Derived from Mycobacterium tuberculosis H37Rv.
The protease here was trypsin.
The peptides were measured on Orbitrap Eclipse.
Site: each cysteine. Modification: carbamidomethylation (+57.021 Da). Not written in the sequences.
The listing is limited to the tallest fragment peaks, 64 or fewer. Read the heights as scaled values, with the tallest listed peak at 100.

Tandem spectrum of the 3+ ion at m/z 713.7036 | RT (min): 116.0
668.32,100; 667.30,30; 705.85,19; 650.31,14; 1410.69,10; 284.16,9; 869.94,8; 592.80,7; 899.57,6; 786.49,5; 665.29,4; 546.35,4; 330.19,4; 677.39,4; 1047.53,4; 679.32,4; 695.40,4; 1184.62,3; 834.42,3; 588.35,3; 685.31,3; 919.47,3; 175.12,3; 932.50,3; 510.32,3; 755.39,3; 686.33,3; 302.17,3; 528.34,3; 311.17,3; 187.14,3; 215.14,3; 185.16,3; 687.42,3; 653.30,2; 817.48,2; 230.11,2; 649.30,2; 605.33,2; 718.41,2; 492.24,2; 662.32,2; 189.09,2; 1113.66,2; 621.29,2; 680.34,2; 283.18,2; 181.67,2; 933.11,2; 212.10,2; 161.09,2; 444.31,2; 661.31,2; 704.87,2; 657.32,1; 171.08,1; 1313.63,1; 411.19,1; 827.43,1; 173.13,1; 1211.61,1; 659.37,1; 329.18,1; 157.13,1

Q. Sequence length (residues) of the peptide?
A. 20 residues.

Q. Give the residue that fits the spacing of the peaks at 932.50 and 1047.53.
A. Subtraction gives 115.03, which matches the residue mass of aspartate (D) (115.03).

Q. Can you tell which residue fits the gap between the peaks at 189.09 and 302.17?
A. A difference of 113.08 is observed; it matches leucine or isoleucine (L/I), residue mass 113.08.

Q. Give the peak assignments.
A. 175.12 is y1 +R; 492.24 is y4 +STE; 605.33 is y5 +L; 718.41 is y6 +L; 817.48 is y7 +V; 932.50 is y8 +D; 1047.53 is y9 +D; 592.80 is y10++ +H; 1313.63 is y11 +E; 657.32 is y11++; 1410.69 is y12 +P; 705.85 is y12++; 755.39 is y13++ +V; 834.42 is y15++ +GT; 869.94 is y16++ +A; 919.47 is y17++ +V; 189.09 is b2 +TS; 302.17 is b3 +L; 171.08 is b2-H2O; 284.16 is b3-H2O; 161.09 is a2; 212.10 is int AGT-H2O; 230.11 is int AGT; 329.18 is int VAGT

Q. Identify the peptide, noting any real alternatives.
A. TSLVAGTVPEHDDVLLSTER
Assignment confidence: 99%

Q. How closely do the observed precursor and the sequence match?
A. The calculated m/z is 713.7025, so the error is +1.6 ppm.